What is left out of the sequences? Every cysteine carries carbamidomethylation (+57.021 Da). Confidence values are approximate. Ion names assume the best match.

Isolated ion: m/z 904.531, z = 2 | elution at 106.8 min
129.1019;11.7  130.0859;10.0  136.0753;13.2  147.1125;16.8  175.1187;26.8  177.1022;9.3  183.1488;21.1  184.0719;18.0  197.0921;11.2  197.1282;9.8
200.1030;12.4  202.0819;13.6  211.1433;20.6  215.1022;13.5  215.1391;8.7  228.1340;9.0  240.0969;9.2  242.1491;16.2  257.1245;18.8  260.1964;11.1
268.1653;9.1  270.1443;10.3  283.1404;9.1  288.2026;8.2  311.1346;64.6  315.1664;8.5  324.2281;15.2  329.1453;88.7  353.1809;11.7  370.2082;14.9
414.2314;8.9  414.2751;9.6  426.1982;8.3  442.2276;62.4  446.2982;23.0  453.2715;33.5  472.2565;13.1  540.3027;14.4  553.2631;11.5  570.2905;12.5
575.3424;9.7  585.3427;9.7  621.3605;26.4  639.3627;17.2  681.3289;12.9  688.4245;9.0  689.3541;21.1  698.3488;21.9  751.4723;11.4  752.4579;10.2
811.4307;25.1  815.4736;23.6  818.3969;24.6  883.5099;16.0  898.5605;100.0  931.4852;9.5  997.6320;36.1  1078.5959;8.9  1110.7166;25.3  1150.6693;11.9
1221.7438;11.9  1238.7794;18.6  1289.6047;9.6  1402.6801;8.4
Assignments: 147.1125 [y1 +K]; 260.1964 [y2 +I]; 446.2982 [y4 +SV]; 575.3424 [y5 +E]; 688.4245 [y6 +L]; 898.5605 [y8 +PL]; 997.6320 [y9 +V]; 1110.7166 [y10 +L]; 1238.7794 [y11 +Q]; 215.1022 [b2 +[Formyl]-VS]; 329.1453 [b3 +N]; 442.2276 [b4 +L]; 570.2905 [b5 +Q]; 698.3488 [b6 +Q]; 811.4307 [b7 +L]; 129.1019 [y1-H2O]; 130.0859 [y1-NH3]; 1221.7438 [y11-NH3]; 197.0921 [b2-H2O]; 311.1346 [b3-H2O]; 553.2631 [b5-NH3]; 681.3289 [b6-NH3]; 183.1488 [PL-CO internal]; 184.0719 [SN-H2O internal]; 197.1282 [VP internal]; 202.0819 [SN internal]; 211.1433 [PL internal]; 228.1340 [NL internal]; 242.1491 [LQ internal]; 257.1245 [QQ internal]; 315.1664 [SNL internal]; 324.2281 [PLL internal]; 370.2082 [LQQ internal]; 453.2715 [PLLE internal]; 540.3027 [PLLES internal]
Peptide call: [Formyl]-VSNLQQLVPLLESVIK (fairly confident)
Intensity explained: 69%
Bonds covered: 12 of 15
Taxon: Phaeodactylum tricornutum
Stretches of unproven order: V1-S2, P9-L10, S13-V14

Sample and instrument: The origin of the sample is Phaeodactylum tricornutum. Sample details: material: cells. Digestion was done with trypsin. The measurements were made on Q Exactive Plus.